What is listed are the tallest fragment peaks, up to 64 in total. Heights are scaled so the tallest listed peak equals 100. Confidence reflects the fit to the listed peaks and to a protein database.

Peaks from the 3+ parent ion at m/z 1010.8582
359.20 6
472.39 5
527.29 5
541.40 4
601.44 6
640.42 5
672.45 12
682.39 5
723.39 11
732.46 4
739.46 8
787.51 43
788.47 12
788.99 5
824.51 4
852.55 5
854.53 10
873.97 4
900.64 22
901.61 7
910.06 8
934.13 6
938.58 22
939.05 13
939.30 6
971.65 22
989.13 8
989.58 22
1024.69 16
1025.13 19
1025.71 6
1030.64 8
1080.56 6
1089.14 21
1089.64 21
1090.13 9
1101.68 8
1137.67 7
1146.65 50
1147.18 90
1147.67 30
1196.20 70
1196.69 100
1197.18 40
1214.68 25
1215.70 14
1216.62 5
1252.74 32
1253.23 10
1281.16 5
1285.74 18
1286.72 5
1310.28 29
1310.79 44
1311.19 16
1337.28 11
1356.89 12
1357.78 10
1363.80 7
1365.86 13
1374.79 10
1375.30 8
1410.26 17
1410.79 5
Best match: VLAQDLVDEATGEVIVAANEALDAEILAR plus a sodium ion in place of a proton (+21.982 Da), site not determined (90%)
Measured neutral mass: 3029.553 Da
Labelled peaks:
359.20 y3
472.39 y4
527.29 b5
601.44 y5
640.42 b6
672.45 y6
682.39 b13++
739.46 b7
787.51 y7
854.53 b8
900.64 y8
901.61 y8 iso1
910.06 y17++
938.58 y18++
971.65 y9
989.13 y19++
1024.69 y20++
1030.64 b20++
1089.14 y21++
1146.65 y22++
1196.20 y23++
1214.68 y11
1252.74 y24++
1285.74 y12
1286.72 y12 iso1
1310.28 y25++
1356.89 y13
1357.78 y13 iso1
1363.80 b13

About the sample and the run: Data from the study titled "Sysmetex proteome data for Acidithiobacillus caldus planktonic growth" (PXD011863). Source organism: Acidithiobacillus caldus. Recorded for this sample: material: planktonic cells. enzyme=trypsin. MS used: LTQ Orbitrap Elite. MS2 resolution: low (0.5 m/z tolerance).